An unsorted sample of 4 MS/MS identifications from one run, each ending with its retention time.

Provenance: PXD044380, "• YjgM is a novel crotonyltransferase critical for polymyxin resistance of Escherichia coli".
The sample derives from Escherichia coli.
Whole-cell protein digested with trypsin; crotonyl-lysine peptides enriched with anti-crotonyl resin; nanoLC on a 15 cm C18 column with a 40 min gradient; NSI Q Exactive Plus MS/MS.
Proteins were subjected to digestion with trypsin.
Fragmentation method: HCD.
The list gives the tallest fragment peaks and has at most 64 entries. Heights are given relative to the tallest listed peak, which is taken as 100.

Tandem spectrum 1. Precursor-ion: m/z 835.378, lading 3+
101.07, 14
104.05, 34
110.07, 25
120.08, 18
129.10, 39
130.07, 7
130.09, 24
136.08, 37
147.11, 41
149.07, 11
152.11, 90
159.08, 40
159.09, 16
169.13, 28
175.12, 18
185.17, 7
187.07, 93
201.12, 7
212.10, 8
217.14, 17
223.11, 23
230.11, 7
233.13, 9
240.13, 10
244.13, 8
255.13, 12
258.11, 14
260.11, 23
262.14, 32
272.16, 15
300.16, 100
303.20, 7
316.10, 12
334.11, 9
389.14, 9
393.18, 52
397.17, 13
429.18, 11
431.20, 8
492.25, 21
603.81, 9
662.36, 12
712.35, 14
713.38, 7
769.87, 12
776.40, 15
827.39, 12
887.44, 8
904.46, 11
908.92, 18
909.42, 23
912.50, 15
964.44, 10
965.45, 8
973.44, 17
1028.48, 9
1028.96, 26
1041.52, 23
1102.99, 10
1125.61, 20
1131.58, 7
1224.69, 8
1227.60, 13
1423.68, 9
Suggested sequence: DALMQEYDDK(+68.03)WHQNGLVMDK [confident]
Peaks accounted for:
| m/z | ion |
|---|---|
| 147.11 | y1+ |
| 262.14 | y2+ |
| 393.18 | y3+ |
| 492.25 | y4+ |
| 662.36 | y6+ |
| 776.40 | y7+ |
| 904.46 | y8+ |
| 1041.52 | y9+ |
| 1227.60 | y10+ |
| 769.87 | y12++ |
| 827.39 | y13++ |
| 908.92 | y14++ |
| 973.44 | y15++ |
| 1102.99 | y17++ |
| 187.07 | b2+ |
| 300.16 | b3+ |
| 431.20 | b4+ |
| 129.10 | y1-H2O+ |
| 130.09 | y1-NH3+ |
| 244.13 | y2-H2O+ |
| 887.44 | y8-NH3+ |
| 964.44 | y15-H2O++ |
| 1028.48 | y16-H2O++ |
| 1028.96 | y16-NH3++ |
| 159.08 | a2+ |
| 272.16 | a3+ |
| 230.11 | int(QE-CO) |
| 258.11 | int(QE) |
| 260.11 | int(MQ) |
| 101.07 | immonium Q |
| 104.05 | immonium M |
| 110.07 | immonium H |
| 136.08 | immonium Y |
| 159.09 | immonium W |
| 909.42 | y14++ M+1 |
Elution time: 39.6 minutes

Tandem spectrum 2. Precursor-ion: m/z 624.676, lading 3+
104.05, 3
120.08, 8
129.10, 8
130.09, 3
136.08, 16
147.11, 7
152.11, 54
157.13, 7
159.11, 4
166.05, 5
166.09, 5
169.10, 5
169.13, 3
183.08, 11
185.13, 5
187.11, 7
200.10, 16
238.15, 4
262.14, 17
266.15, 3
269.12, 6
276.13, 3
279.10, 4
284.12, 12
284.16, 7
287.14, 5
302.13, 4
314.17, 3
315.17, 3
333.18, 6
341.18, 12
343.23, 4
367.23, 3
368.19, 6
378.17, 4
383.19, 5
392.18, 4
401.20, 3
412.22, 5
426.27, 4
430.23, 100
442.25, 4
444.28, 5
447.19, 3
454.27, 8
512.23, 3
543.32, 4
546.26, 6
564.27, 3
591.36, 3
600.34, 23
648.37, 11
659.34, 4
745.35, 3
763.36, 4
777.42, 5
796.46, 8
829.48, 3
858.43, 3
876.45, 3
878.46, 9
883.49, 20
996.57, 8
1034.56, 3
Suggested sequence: AQSVVDYLISK(+68.03)GIPADK [confident]
Peaks accounted for:
| m/z | ion |
|---|---|
| 147.11 | y1+ |
| 262.14 | y2+ |
| 333.18 | y3+ |
| 430.23 | y4+ |
| 543.32 | y5+ |
| 600.34 | y6+ |
| 796.46 | y7+ |
| 883.49 | y8+ |
| 442.25 | y8++ |
| 996.57 | y9+ |
| 200.10 | b2+ |
| 287.14 | b3+ |
| 763.36 | b7+ |
| 876.45 | b8+ |
| 129.10 | y1-H2O+ |
| 130.09 | y1-NH3+ |
| 315.17 | y3-H2O+ |
| 412.22 | y4-H2O+ |
| 183.08 | b2-NH3+ |
| 269.12 | b3-H2O+ |
| 368.19 | b4-H2O+ |
| 745.35 | b7-H2O+ |
| 858.43 | b8-H2O+ |
| 159.11 | int(SV-CO) |
| 169.10 | int(PA) |
| 187.11 | int(SV) |
| 266.15 | int(SK(+68.03)-H2O) |
| 279.10 | int(DY) |
| 284.12 | int(PAD) |
| 284.16 | int(SK(+68.03)) |
| 314.17 | int(VVD) |
| 341.18 | int(SK(+68.03)G) |
| 367.23 | int(K(+68.03)GI) |
| 378.17 | int(VDY) |
| 392.18 | int(DYL) |
| 401.20 | int(SVVD) |
| 454.27 | int(ISK(+68.03)G) |
| 136.08 | immonium Y |
Elution time: 48.5 minutes

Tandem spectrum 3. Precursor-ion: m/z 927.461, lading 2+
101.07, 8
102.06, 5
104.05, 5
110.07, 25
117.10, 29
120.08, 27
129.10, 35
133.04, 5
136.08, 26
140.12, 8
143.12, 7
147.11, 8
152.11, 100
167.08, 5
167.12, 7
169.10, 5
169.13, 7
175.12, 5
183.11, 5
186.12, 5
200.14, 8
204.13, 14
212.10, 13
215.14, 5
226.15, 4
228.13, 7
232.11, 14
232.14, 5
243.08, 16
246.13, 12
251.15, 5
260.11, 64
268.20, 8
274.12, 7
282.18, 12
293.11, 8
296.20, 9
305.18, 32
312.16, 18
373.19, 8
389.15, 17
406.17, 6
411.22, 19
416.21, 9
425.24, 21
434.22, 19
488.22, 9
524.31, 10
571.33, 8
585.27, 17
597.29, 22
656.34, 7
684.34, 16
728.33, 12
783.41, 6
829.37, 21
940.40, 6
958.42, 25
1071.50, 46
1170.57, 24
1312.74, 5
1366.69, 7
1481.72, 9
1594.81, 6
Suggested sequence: VC(+57.02)LDK(+68.03)VIETMYETGK [fairly confident]
Peaks accounted for:
| m/z | ion |
|---|---|
| 147.11 | y1+ |
| 204.13 | y2+ |
| 305.18 | y3+ |
| 434.22 | y4+ |
| 597.29 | y5+ |
| 728.33 | y6+ |
| 829.37 | y7+ |
| 958.42 | y8+ |
| 1071.50 | y9+ |
| 1170.57 | y10+ |
| 1366.69 | y11+ |
| 1481.72 | y12+ |
| 1594.81 | y13+ |
| 260.11 | b2+ |
| 373.19 | b3+ |
| 488.22 | b4+ |
| 684.34 | b5+ |
| 783.41 | b6+ |
| 129.10 | y1-H2O+ |
| 186.12 | y2-H2O+ |
| 416.21 | y4-H2O+ |
| 940.40 | y8-H2O+ |
| 232.11 | a2+ |
| 656.34 | a5+ |
| 246.13 | int(C(+57.02)L-CO) |
| 268.20 | int(K(+68.03)V-CO) |
| 274.12 | int(C(+57.02)L) |
| 293.11 | int(YE) |
| 296.20 | int(K(+68.03)V) |
| 312.16 | int(DK(+68.03)) |
| 389.15 | int(C(+57.02)LD) |
| 411.22 | int(DK(+68.03)V) |
| 425.24 | int(LDK(+68.03)) |
| 524.31 | int(LDK(+68.03)V) |
| 585.27 | int(C(+57.02)LDK(+68.03)) |
| 102.06 | immonium E |
| 104.05 | immonium M |
| 133.04 | immonium C(cam) |
| 136.08 | immonium Y |
Elution time: 46.5 minutes

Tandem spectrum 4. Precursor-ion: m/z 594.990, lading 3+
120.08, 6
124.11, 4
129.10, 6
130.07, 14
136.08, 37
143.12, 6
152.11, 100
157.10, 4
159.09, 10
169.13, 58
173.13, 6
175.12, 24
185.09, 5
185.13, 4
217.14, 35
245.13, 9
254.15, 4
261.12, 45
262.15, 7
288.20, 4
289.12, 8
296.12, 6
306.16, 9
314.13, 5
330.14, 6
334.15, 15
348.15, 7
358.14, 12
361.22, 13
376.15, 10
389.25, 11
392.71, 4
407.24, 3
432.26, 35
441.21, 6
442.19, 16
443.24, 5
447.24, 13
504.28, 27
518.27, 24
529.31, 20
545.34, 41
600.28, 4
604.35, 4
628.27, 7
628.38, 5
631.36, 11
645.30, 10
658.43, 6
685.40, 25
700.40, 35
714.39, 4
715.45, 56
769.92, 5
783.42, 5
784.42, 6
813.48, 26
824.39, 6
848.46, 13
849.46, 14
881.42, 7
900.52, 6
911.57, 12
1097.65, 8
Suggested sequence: LMPSEQWK(+68.03)GIIAVSR [confident]
Peaks accounted for:
| m/z | ion |
|---|---|
| 175.12 | y1+ |
| 262.15 | y2+ |
| 361.22 | y3+ |
| 432.26 | y4+ |
| 545.34 | y5+ |
| 658.43 | y6+ |
| 715.45 | y7+ |
| 911.57 | y8+ |
| 1097.65 | y9+ |
| 769.92 | y13++ |
| 245.13 | b2+ |
| 604.35 | y10-H2O++ |
| 217.14 | a2+ |
| 296.12 | int(PSE-H2O) |
| 314.13 | int(PSE) |
| 442.19 | int(PSEQ) |
| 628.27 | int(PSEQW) |
| 824.39 | int(PSEQWK(+68.03)) |
| 159.09 | immonium W |
Elution time: 43.4 minutes